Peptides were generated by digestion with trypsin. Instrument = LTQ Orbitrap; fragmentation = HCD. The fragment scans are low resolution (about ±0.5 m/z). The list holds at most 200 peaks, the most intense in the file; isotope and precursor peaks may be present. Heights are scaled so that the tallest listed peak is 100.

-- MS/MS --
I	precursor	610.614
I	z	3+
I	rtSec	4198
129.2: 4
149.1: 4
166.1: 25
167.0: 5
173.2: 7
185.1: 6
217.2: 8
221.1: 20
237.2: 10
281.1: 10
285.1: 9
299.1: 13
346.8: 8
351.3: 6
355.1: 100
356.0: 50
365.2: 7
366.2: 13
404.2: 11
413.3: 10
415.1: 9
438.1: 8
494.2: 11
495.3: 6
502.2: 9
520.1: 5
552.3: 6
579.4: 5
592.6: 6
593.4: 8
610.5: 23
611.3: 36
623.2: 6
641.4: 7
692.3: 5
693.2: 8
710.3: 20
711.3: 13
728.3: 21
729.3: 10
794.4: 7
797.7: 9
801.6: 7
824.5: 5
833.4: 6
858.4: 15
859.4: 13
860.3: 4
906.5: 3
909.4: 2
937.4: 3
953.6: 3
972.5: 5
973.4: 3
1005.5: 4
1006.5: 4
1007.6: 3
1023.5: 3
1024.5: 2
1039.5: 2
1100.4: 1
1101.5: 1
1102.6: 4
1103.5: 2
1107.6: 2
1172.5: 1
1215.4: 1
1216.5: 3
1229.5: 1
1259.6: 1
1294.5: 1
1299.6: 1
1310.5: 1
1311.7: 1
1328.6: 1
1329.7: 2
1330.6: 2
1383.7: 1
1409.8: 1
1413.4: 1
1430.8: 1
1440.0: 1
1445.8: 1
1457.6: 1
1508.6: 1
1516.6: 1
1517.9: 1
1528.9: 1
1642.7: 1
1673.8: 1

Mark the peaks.
166.1	y1
237.2	y2
365.2	y4
366.2	b3
404.2	b7-H2O^2
413.3	b7^2
494.2	b4
502.2	y5
623.2	b5-H2O
641.4	b5
710.3	b6-H2O
728.3	b6
729.3	b6+i
797.7	b14^2
801.6	y14^2
858.4	y8
972.5	b8
973.4	b8+i
1005.5	y9
1102.6	y10
1103.5	y10+i

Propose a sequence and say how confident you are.
EVHQFSPFNEIHGAAM[+15.9949], 0.99

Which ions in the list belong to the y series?
y1, y2, y4, y5, y8, y9, y10 and y14.